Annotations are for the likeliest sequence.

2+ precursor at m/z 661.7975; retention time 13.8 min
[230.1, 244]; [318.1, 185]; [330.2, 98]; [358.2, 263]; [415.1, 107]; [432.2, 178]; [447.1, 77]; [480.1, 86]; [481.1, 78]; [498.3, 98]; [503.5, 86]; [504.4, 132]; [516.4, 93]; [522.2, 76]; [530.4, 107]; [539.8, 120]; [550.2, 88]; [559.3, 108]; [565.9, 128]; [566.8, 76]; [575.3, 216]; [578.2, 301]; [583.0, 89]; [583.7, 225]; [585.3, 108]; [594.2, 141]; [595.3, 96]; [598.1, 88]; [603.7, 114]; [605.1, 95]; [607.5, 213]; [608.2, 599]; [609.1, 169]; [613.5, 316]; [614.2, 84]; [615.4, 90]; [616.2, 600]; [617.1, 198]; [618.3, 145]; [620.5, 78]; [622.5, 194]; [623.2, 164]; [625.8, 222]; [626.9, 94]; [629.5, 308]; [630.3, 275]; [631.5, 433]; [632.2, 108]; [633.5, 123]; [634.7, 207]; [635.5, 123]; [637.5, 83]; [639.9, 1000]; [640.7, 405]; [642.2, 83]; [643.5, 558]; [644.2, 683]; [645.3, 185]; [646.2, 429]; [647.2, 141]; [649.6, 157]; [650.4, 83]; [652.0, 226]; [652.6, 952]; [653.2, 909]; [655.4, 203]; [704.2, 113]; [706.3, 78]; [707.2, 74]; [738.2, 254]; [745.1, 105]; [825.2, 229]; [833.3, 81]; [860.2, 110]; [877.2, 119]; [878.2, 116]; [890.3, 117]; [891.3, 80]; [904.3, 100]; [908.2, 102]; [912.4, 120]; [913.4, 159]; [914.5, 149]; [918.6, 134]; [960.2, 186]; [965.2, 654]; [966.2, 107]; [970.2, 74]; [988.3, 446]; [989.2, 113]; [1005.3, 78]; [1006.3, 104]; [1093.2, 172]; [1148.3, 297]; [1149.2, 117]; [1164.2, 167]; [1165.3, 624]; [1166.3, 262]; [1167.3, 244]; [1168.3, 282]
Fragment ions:
330.2: a1
358.2: b1
415.1: b2
550.2: a3
578.2: b3
652.6: prec-18^2
738.2: b4
745.1: y5
825.2: b5
908.2: y6
965.2: y7
966.2: y7 M+1
970.2: b6-18
988.3: b6
989.2: b6 M+1
1148.3: b7
1149.2: b7 M+1
Suggested sequence: (tmt)-QGYC(cam)SYC(cam)R (secure, 99%)
Error: +4.4 ppm; Measured neutral mass: 1321.580 Da

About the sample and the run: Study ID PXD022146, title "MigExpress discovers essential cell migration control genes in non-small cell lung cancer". The sample comes from Homo sapiens. Cleavage enzyme: trypsin. The instrument was Orbitrap Fusion Lumos, and the fragmentation method was CID. The fragment scans are low resolution (about ±0.5 m/z).